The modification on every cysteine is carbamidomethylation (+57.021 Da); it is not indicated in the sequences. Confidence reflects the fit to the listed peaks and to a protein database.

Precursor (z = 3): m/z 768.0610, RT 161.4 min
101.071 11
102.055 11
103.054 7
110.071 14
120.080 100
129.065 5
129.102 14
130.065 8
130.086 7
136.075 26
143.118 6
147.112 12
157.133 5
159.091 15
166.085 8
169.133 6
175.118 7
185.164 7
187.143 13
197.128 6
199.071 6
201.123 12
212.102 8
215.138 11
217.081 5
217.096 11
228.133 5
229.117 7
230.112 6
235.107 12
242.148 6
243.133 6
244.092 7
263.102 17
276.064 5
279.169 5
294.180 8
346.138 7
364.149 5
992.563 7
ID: NPEENELEELLNQIMIVFK - fairly confident, 90%
PTMs: none | Chemical formula: C102H164N24O34S | Calculated monoisotopic mass: 2301.1562 Da | Precursor error: +2.1 ppm | Matched intensity: 41% | Bonds covered: 5 of 18 | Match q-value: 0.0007 | Source protein: Bm3048 (Bm3048, A0A4E9F7Z8) | Location: 474-492 | Observed mass: 2301.161 Da | Residues whose order the peaks leave open: N1-P2, E3-L11, N12-I16
Marked peaks: imm Q (101.071), imm E (102.055), imm F (120.080), y1-H2O (129.102), y1-NH3 (130.086), y1 (147.112), y3++ (197.128), b2 (212.102), y2 (294.180), y8 (992.563)

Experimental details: The biological source of the sample is Brugia malayi. Sample details: material: microfilariae; time: microfilariae; treatment: PNGase F deglycosylation in 18O water; extract: total tryptic peptides (no enrichment). enzyme=trypsin. For these measurements the instrument was Q Exactive and fragmentation was done by HCD.